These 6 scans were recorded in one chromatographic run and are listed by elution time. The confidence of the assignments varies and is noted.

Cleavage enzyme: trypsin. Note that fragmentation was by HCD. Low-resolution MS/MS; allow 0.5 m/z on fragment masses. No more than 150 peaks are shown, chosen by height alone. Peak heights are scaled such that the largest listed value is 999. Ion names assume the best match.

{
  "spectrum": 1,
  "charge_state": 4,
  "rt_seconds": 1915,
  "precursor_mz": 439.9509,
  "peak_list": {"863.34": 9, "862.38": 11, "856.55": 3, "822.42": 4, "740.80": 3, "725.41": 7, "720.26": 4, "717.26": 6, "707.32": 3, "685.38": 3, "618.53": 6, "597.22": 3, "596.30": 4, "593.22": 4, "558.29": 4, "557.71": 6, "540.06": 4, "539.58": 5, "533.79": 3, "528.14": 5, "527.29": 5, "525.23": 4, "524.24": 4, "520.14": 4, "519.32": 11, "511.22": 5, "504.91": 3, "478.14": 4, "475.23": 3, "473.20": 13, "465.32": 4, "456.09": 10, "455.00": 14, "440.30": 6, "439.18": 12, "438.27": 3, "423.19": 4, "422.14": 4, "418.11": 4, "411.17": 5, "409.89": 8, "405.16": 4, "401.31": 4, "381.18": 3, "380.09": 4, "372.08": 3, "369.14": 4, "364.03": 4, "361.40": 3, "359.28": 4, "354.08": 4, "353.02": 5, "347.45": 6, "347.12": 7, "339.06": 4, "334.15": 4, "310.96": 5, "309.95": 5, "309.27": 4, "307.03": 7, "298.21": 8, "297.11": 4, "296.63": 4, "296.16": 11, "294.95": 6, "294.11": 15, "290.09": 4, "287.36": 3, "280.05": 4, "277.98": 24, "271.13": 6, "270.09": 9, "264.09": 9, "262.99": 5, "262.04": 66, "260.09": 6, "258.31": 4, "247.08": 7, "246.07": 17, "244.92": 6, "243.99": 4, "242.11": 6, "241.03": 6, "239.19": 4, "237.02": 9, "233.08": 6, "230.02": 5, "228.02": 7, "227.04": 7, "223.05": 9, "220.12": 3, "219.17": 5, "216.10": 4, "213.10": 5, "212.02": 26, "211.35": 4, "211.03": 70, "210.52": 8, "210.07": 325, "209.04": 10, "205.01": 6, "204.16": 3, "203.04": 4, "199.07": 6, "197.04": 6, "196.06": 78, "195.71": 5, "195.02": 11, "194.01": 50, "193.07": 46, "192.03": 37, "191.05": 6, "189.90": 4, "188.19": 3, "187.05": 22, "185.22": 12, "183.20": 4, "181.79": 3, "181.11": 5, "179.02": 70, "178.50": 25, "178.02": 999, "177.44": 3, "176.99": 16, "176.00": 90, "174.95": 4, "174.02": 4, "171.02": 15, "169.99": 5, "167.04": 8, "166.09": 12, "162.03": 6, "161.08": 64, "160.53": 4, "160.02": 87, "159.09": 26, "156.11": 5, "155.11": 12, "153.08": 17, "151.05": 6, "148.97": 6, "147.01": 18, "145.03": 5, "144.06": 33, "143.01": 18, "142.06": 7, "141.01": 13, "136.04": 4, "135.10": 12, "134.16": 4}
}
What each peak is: nothing assigned
Best match: none found

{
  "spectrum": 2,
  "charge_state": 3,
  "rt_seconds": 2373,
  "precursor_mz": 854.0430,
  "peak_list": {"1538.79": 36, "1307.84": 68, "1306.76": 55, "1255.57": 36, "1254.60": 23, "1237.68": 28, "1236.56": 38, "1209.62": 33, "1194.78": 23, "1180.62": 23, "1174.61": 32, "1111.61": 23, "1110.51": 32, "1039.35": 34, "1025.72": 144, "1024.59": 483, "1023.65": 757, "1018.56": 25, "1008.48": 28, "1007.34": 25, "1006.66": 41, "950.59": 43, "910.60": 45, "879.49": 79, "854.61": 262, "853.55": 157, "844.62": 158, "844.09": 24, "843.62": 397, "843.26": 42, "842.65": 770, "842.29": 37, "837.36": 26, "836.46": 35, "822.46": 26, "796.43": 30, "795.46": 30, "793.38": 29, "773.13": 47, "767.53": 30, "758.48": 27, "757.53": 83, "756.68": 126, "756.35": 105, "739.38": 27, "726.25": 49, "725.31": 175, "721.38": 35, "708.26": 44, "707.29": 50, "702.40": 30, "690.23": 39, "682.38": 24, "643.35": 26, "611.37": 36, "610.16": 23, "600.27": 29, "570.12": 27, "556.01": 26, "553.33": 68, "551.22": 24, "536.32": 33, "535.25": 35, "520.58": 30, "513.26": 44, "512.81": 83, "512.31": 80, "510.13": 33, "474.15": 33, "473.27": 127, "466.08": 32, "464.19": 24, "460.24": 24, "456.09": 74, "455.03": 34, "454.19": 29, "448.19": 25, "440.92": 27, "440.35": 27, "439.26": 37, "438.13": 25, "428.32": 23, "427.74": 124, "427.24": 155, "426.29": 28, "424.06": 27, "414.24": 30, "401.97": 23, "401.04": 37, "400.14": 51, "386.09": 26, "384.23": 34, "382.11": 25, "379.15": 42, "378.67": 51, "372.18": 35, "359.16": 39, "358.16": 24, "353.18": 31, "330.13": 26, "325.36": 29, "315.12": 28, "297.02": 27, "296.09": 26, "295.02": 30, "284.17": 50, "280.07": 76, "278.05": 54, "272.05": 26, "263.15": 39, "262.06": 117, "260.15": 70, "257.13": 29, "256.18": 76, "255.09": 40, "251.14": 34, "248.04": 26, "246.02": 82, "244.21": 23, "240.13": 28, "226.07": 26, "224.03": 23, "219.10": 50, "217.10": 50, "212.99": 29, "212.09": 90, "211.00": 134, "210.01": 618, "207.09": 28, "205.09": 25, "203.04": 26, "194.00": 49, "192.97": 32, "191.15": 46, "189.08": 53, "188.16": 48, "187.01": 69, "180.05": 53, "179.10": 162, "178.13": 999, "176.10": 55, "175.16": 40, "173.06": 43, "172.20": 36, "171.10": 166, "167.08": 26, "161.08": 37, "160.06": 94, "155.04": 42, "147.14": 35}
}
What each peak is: nothing assigned
Best match: unassigned

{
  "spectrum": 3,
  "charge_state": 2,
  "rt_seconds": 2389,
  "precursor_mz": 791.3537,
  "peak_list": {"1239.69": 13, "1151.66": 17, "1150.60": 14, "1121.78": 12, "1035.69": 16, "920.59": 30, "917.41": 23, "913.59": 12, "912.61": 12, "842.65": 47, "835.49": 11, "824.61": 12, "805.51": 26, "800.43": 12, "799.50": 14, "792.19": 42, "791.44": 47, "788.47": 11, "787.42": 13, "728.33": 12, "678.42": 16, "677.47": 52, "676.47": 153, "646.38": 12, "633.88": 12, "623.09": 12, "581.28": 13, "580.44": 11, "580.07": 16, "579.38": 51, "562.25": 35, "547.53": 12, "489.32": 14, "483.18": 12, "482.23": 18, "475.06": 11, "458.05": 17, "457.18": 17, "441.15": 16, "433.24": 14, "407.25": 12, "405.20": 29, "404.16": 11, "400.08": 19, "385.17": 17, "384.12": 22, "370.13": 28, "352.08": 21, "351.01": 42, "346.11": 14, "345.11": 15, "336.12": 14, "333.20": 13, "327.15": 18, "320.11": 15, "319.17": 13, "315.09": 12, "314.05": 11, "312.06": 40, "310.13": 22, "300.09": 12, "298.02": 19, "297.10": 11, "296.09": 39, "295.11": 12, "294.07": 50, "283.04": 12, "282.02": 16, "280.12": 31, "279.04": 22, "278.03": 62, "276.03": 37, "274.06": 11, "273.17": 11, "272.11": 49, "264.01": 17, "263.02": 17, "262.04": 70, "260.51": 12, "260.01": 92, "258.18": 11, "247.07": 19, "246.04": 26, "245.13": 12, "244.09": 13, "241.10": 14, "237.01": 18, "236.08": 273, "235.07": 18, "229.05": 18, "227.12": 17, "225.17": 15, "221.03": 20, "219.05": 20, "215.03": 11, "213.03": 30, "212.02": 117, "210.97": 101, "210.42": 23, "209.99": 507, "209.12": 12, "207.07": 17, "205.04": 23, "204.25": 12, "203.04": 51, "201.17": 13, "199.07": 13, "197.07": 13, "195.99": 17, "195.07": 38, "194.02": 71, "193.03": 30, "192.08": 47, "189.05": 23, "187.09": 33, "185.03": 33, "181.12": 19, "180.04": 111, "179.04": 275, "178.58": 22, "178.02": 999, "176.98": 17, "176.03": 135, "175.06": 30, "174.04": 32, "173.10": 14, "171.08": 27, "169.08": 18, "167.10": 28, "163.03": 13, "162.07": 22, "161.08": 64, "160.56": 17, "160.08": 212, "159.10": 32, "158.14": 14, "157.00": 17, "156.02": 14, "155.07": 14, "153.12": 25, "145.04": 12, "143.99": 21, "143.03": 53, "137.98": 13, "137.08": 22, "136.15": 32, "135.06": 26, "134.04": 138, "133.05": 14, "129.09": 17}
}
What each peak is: [(272.11, "y2 +PR"), (579.38, "y5 +PPL"), (676.47, "y6 +P"), (805.51, "y7 +E"), (920.59, "y8 +D"), (143.03, "b2 +AA"), (562.25, "y5-NH3"), (212.02, "b3-H2O"), (677.47, "y6 isotope")]
Best match: AASDSDDDEPPPLPR, probability 0.90
Calculated monoisotopic mass: 1580.6954 Da
Bond coverage: 6 of 14

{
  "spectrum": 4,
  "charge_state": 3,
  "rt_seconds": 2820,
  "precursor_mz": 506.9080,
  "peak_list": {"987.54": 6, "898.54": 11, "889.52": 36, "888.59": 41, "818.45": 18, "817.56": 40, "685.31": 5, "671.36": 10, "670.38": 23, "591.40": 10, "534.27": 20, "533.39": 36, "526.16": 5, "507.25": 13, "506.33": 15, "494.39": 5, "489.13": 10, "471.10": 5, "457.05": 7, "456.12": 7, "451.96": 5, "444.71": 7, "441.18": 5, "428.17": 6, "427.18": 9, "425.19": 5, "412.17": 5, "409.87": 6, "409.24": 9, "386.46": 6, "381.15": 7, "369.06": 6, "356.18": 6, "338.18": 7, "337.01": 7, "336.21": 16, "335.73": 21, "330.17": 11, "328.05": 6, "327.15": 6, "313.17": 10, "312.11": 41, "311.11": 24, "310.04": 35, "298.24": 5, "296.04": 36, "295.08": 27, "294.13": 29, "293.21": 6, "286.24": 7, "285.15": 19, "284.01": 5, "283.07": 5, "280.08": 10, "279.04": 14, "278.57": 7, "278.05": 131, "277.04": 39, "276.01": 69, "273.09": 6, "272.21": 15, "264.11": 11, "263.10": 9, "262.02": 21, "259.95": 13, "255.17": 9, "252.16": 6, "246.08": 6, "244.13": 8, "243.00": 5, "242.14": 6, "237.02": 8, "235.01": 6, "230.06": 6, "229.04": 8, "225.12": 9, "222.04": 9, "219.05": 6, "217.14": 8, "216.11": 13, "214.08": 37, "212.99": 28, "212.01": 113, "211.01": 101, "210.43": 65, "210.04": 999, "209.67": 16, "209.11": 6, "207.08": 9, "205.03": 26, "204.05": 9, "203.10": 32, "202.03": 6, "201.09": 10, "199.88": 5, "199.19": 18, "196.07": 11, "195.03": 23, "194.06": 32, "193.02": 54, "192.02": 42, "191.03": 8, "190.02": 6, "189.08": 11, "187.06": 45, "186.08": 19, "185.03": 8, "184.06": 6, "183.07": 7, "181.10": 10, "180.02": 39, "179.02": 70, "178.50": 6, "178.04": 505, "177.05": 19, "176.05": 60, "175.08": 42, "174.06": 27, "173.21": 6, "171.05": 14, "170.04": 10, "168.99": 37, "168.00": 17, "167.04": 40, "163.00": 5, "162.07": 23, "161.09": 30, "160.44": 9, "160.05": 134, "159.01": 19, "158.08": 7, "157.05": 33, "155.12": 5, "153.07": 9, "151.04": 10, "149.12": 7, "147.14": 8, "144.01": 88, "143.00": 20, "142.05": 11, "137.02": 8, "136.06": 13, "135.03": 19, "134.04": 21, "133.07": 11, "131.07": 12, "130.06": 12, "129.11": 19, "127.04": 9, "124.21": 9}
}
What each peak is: [(533.39, "y4"), (670.38, "y5 +H"), (817.56, "y6 +F"), (888.59, "y7 +A"), (203.10, "b2 +SD"), (210.04, "b4++ +TN"), (671.36, "y5 isotope"), (818.45, "y6 isotope")]
Best match: SDTNNVAFHFNPR, probability 0.85
Calculated monoisotopic mass: 1517.7011 Da
Bond coverage: 6 of 12

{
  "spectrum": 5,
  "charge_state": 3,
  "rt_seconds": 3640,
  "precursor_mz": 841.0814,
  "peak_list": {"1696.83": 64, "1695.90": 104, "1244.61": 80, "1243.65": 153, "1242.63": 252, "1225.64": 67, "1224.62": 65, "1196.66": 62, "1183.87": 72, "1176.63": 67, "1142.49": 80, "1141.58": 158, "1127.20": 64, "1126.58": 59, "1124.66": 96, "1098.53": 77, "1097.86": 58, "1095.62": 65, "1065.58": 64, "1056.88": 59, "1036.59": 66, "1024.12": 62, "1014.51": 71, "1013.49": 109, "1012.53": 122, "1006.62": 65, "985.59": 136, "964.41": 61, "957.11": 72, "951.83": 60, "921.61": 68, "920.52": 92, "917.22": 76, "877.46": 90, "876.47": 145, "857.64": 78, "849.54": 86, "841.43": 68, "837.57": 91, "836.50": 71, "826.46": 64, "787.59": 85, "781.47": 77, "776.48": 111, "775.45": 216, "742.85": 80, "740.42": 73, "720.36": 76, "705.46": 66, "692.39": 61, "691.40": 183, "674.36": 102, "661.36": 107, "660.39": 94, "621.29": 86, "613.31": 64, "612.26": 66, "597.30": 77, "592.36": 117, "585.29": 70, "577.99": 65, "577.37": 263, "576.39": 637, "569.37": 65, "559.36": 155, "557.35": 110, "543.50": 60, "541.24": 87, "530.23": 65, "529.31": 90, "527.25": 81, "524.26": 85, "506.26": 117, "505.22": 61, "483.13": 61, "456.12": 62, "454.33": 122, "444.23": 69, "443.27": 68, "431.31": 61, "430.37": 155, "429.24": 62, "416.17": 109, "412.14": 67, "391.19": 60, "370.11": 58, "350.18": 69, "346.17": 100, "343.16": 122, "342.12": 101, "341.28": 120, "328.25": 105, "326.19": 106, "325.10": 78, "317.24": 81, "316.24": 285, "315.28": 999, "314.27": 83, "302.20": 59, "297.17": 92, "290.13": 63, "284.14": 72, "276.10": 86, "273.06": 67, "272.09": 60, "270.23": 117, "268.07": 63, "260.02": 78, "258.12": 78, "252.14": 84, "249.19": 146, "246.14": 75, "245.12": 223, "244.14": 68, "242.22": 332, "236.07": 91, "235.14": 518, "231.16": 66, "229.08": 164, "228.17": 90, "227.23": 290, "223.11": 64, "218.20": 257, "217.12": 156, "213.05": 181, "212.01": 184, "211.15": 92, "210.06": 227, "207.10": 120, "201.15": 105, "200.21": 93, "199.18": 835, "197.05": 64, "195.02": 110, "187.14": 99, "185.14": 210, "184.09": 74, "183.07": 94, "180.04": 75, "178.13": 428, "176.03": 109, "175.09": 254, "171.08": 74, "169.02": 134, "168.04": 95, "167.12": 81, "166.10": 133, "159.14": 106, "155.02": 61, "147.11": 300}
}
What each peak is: nothing assigned
Best match: not identified

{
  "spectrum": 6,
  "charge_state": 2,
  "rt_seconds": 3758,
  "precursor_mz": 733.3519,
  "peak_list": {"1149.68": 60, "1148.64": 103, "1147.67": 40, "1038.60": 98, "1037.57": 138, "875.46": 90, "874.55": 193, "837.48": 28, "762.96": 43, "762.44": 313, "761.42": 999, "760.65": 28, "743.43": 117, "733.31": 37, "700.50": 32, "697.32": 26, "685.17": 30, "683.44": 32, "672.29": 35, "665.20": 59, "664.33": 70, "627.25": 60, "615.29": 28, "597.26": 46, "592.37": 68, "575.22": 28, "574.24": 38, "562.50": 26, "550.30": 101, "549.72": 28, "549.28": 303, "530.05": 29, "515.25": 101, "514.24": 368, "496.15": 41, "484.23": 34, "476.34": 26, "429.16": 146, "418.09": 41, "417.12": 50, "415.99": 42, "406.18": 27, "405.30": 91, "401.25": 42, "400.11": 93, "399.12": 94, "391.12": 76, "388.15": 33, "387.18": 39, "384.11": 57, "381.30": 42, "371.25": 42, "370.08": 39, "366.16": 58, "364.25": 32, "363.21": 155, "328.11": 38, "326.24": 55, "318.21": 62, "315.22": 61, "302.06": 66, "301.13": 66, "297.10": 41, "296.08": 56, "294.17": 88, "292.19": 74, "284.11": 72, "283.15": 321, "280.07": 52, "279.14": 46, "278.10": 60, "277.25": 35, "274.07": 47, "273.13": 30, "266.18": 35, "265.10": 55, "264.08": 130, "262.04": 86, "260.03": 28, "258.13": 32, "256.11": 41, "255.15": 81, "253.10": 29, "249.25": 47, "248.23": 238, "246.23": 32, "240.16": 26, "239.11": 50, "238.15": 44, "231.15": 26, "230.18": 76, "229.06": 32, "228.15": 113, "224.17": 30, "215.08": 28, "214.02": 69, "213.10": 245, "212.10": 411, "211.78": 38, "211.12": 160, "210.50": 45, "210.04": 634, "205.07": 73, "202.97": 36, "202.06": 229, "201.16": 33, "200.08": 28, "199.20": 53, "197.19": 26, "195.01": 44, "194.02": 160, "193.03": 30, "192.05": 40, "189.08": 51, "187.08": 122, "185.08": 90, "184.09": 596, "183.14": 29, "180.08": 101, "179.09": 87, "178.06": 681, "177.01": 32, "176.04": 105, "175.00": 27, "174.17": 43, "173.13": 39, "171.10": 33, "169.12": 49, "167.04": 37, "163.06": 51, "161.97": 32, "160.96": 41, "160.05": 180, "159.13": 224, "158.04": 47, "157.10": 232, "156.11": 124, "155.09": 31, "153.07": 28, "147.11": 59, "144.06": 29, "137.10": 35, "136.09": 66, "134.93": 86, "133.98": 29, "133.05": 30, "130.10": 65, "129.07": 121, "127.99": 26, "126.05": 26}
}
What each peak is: [(147.11, "y1 +K"), (248.23, "y2 +T"), (363.21, "y3 +D"), (549.28, "y4 +W"), (664.33, "y5 +D"), (761.42, "y6 +P"), (874.55, "y7 +L"), (1037.57, "y8 +Y"), (202.06, "b2 +[+57.0215]-GS"), (301.13, "b3 +V"), (429.16, "b4 +Q"), (592.37, "b5 +Y"), (129.07, "y1-H2O"), (230.18, "y2-H2O"), (743.43, "y6-H2O"), (1148.64, "y9-NH3"), (184.09, "b2-H2O"), (283.15, "b3-H2O"), (174.17, "a2"), (159.13, "imm W"), (364.25, "y3 isotope"), (762.44, "y6 isotope"), (875.46, "y7 isotope"), (1038.60, "y8 isotope"), (1149.68, "y9-NH3 isotope")]
Best match: [+57.0215]-GSVQYLPDWDTK, probability 0.70